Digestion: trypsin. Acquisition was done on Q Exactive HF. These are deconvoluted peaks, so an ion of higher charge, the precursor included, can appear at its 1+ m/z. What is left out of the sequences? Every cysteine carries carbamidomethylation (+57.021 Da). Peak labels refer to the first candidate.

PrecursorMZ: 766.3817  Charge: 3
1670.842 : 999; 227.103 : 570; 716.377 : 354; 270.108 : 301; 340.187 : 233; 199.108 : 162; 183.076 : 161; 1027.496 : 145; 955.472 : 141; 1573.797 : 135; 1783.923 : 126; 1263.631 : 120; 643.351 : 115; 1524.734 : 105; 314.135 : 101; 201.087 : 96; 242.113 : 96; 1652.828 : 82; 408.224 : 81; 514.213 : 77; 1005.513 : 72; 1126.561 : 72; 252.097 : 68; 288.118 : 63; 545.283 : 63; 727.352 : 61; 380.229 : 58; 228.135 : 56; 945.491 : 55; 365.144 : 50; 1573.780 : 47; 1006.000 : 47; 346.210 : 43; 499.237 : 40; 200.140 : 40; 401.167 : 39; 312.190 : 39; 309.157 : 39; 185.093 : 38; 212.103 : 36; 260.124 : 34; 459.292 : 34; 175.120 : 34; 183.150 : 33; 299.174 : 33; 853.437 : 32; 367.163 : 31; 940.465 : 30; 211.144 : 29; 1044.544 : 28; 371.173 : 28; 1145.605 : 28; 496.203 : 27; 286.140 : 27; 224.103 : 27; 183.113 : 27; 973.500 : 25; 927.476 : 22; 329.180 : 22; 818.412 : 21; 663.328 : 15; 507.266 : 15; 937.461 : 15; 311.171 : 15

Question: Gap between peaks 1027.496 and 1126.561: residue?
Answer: A residue mass of 99.068, that of valine (V), matches the observed gap of 99.065.

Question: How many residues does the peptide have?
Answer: Number of residues: 21.

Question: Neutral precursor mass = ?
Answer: Subtract 1.00728 from the m/z and multiply the result by 3: 2296.123 Da.

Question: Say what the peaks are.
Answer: 346.210 = y3 +QAK; 459.292 = y4 +L; 716.377 = y6 +PC; 853.437 = y7 +H; 940.465 = y8 +S; 1027.496 = y9 +S; 1126.561 = y10 +V; 1263.631 = y11 +H; 1573.797 = y14 +PNV; 1670.842 = y15 +P; 1783.923 = y16 +L; 1005.513 = y18²⁺ +PE; 201.087 = b2 +(+42.01)-AS; 288.118 = b3 +S; 514.213 = b5 +PE; 200.140 = y2-H2O; 329.180 = y3-NH3; 1652.828 = y15-H2O; 183.076 = b2-H2O; 270.108 = b3-H2O; 367.163 = b4-H2O; 496.203 = b5-H2O; 260.124 = a3; 183.150 = internal-LP-CO; 185.093 = internal-SP; 199.108 = internal-PE-CO; 211.144 = internal-LP; 212.103 = internal-PN; 227.103 = internal-PE; 309.157 = internal-PPN; 311.171 = internal-PNV; 314.135 = internal-SPE; 340.187 = internal-PEL; 371.173 = internal-PCL; 401.167 = internal-SSPE; 408.224 = internal-PPNV; 499.237 = internal-PCLQ; 545.283 = internal-PPNVH

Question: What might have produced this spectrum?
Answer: (+42.01)-ASSPELPPNVHVSSHPCLQAK 0.99

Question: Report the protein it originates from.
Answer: uracil phosphoribosyltransferase (BJF96_g1845, A0A2J8FIA5), residues 2 to 22.

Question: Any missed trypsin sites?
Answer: Missed cleavages: none.